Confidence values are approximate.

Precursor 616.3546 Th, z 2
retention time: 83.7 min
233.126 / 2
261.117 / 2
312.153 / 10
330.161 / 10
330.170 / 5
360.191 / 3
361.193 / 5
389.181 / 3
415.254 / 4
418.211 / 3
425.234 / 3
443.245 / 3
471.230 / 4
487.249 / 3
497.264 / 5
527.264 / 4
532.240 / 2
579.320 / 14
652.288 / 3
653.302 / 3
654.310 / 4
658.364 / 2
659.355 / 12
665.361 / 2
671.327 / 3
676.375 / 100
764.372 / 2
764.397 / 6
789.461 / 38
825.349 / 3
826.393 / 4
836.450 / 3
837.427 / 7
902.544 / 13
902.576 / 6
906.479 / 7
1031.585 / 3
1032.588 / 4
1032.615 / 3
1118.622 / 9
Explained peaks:
- y5, 579.320
- y6, 676.375
- y7, 789.461
- y8, 902.544
- y9, 1031.585
- y10, 1118.622
- b3, 330.170
- b4, 443.245
- y6-H2O, 658.364
- y6-NH3, 659.355
- b3-H2O, 312.153
- b4-H2O, 425.234
- a4, 415.254
- internal PFGS, 389.181
Best candidate: ISEILPFGSLR [confident]
Modified residues: none
Monoisotopic mass: 1230.6972 Da
Matched intensity: 68%
Bond coverage: 6 of 10
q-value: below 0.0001
Neutral mass: 1230.695 Da
Order taken from the database: F7-R11

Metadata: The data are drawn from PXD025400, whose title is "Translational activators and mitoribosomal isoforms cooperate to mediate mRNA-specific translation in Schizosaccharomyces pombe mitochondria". Sample from Schizosaccharomyces pombe 927. The study identifies translational activators (Cbp7, Cbp8) and partners controlling Cytb and Cox1 synthesis in fission yeast mitochondria. cMyc-tagged Cbp7, Mrh5 and Ppr4 were immunoprecipitated from mitochondrial extracts, with an untagged wild type as control, and co-purifying proteins were identified by LC-MS/MS. Sample conditions: material: mitochondria; extract: anti-cMyc immunoprecipitate. The digest was prepared with trypsin. Data acquired on timsTOF Pro.